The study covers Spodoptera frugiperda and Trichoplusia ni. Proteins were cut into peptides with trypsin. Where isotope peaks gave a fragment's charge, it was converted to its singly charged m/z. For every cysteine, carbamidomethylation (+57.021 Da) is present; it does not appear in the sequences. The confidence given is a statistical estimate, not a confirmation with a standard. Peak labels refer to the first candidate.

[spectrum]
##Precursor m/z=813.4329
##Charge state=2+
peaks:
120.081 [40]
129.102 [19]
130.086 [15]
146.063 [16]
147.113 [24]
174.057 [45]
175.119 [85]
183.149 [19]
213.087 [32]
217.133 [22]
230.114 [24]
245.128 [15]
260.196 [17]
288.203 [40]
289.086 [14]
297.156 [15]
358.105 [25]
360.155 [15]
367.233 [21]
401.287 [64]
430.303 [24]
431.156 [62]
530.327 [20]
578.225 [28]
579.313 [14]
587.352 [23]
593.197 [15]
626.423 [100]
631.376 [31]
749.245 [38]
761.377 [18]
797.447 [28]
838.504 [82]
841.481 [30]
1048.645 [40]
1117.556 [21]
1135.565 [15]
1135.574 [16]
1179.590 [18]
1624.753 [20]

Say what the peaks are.
120.081  F immonium
129.102  y1-H2O
130.086  y1-NH3
147.113  y1
217.133  a2
245.128  b2
260.196  y2
360.155  b3
367.233  int(PVGL)
430.303  y4
431.156  int(PDW(+31.99))
578.225  b4
579.313  int(PDPVGL)
626.423  y6
838.504  y8
1048.645  y10

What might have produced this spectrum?
FPDW(+31.99)PIPDPVGLLK
Estimated confidence: 0.90
Close rivals: none

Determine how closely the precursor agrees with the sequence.
m/z (calc) = 813.4323; error = +0.7 ppm.

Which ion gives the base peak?
The ion observed at m/z 626.423 is y6. It represents the last 6 residues (PVGLLK), charge 1+.

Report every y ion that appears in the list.
y1, y2, y4, y6, y8 and y10.